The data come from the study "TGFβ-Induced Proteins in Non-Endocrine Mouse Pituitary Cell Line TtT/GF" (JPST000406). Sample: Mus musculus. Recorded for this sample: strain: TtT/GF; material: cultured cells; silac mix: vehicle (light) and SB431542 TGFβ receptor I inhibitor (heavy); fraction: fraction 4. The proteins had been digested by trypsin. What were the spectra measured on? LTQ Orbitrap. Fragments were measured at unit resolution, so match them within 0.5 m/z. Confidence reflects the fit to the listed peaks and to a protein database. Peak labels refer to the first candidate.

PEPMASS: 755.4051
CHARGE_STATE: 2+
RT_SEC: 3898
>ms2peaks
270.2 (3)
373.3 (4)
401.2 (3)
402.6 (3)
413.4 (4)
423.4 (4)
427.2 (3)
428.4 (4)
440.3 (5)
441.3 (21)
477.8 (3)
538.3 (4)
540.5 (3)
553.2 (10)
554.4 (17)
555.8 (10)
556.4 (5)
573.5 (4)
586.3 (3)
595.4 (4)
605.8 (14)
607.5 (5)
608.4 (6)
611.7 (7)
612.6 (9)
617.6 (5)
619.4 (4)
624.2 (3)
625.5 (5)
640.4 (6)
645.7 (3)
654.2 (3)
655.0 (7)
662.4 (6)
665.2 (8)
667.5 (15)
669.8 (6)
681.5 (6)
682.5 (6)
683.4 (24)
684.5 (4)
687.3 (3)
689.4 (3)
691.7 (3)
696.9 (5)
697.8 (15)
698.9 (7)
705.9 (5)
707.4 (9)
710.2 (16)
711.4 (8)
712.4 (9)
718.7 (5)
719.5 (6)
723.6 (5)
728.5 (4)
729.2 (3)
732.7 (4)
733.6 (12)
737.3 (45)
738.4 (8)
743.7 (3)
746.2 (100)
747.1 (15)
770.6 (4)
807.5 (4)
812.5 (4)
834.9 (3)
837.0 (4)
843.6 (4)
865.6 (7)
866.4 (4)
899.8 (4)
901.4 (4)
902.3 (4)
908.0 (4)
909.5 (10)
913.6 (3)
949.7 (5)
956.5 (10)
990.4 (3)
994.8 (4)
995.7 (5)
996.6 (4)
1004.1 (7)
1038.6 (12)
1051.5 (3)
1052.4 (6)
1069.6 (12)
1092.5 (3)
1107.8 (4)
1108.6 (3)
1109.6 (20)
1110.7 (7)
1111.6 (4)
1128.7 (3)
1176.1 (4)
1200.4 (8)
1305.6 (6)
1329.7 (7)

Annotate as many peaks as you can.
441.3	y3 +MER(+6)
554.4	y4 +L
667.5	y5 +I
909.5	y7 +NQ
1038.6	y8 +E
1109.6	y9 +A
555.8	y9^2
401.2	b4
843.6	b8
956.5	b9 +I
1069.6	b10 +L
1329.7	b12 +ME
270.2	b3-H2O
373.3	a4
746.2	parent-H2O^2
1110.7	y9 M+1

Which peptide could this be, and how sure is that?
  SSLLAENQILMER(+6), near certain, 99%

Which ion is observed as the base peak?
Identity of m/z 746.2: parent-H2O^2 - the whole peptide after loss of water.

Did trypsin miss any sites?
There are none.

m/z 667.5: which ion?
Assignment for m/z 667.5: y5, i.e. the last 5 residues (ILMER), charge 1+.

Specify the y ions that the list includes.
y3, y4, y5, y7, y8 and y9.